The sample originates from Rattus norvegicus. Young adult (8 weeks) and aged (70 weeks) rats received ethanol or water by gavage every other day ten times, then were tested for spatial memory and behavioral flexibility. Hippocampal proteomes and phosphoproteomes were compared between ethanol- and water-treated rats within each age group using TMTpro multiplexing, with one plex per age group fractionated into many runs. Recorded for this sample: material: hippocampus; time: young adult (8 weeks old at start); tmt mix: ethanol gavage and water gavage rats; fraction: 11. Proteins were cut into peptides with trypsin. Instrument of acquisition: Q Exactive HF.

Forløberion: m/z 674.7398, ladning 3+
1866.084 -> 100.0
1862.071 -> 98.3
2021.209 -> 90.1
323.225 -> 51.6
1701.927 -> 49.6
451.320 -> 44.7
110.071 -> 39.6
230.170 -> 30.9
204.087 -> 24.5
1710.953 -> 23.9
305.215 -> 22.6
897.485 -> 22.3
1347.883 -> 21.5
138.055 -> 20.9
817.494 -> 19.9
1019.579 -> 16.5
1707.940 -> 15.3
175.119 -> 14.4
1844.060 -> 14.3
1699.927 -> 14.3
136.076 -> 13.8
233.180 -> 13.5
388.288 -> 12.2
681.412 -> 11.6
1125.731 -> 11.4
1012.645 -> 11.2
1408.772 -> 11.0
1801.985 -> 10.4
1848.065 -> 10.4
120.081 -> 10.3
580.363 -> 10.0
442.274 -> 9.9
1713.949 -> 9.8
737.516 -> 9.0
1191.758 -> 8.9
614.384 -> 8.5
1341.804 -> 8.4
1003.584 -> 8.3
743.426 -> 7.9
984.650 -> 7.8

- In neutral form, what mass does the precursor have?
  M = (m/z − 1.00728) × 3 = 2021.198 Da.

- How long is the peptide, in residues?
  9 residues long.

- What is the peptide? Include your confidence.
  (+304.21)-K(+304.21)QFLSETEK(+304.21) [high, 99%]

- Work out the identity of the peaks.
  451.320: y1, 305.215: whole tag, 897.485: y5, 681.412: y3, 1125.731: b4, 1012.645: b3, 120.081: Imm-F, 580.363: y2, 737.516: b1, 1341.804: b6, 984.650: a3